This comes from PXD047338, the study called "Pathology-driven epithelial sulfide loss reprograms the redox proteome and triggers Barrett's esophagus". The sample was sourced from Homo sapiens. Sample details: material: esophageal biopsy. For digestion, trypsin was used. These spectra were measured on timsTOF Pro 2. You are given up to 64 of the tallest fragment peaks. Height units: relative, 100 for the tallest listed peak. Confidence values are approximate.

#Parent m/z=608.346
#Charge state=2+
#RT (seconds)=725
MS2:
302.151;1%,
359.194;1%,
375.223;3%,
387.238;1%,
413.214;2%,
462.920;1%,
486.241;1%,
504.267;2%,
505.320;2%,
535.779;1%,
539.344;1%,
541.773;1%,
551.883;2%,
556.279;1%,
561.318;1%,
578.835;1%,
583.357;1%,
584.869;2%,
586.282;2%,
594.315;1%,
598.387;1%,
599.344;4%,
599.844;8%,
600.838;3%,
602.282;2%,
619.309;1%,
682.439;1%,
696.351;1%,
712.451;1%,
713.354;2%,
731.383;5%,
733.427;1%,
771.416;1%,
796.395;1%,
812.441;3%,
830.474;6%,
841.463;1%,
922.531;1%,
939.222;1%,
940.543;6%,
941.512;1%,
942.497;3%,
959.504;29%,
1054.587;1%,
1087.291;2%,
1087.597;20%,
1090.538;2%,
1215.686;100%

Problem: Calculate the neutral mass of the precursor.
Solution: Subtract 1.00728 from the m/z and multiply the result by 2: 1214.677 Da.

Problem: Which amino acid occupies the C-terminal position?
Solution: The residue is lysine (K).

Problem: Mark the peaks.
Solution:
375.223 y3 +VEK
504.267 y4 +E
731.383 y6 +IN
830.474 y7 +V
959.504 y8 +E
1087.597 y9 +K
598.387 b5
841.463 b7 +NE
940.543 b8 +V
812.441 y7-18
941.512 y8-18
922.531 b8-18
599.344 prec-18^2
599.844 prec-17^2
1215.686 prec

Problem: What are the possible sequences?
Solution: KKEVINEVEK
Reliability: very strong, 99%

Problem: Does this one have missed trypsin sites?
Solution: 2 skipped, after K1 and K2.

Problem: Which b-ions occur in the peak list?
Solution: b5, b7 and b8.

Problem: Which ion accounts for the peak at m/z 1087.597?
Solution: m/z: 1087.597 | Ion: y9 | Description: the last 9 residues (KEVINEVEK), charge 1+

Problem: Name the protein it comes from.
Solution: STE20-like serine/threonine-protein kinase (SLK, Q9H2G2), residues 926 to 935.